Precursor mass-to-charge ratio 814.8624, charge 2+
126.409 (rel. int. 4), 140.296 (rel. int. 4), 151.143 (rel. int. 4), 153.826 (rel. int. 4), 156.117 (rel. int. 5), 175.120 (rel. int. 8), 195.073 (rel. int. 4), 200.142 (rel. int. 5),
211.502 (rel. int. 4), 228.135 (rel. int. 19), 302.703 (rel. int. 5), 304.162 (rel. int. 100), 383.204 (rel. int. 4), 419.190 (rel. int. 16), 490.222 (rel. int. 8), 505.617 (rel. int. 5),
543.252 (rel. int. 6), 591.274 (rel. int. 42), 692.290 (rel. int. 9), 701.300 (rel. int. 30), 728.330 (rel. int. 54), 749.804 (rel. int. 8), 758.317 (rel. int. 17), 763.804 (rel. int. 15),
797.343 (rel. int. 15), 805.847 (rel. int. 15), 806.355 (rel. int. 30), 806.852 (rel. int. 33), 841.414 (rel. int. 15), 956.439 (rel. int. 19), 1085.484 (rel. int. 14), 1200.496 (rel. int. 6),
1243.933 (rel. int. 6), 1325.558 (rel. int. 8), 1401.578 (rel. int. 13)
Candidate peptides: {"LNSNDEDIHTAN(deam)ER": "high, 99%"}
Modified residues: deamidation on N12
Theoretical neutral mass: 1627.7074 Da
Precursor error: +1.7 ppm
Intensity explained: 86%
Bonds covered: 12 of 13
Source protein: Argininosuccinate lyase (ASL, P04424)
Location: 81-94
Neutral mass: 1627.710 Da
Assignments:
ion	m/z
y1	175.120
a2	200.142
b2	228.135
y2	304.162
y3	419.190
y4	490.222
y9++	543.252
y5	591.274
y12-H2O++	692.290
y12++	701.300
y6	728.330
y13-NH3++	749.804
y13++	758.317
precursor-H2O++	805.847
precursor-NH3++	806.355
precursor-NH3++ isotope	806.852
y7	841.414
y8	956.439
y9	1085.484
y10	1200.496
b12	1325.558
y12	1401.578

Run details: The sample was taken from Homo sapiens. The digest was prepared with trypsin. Fragmentation method: HCD.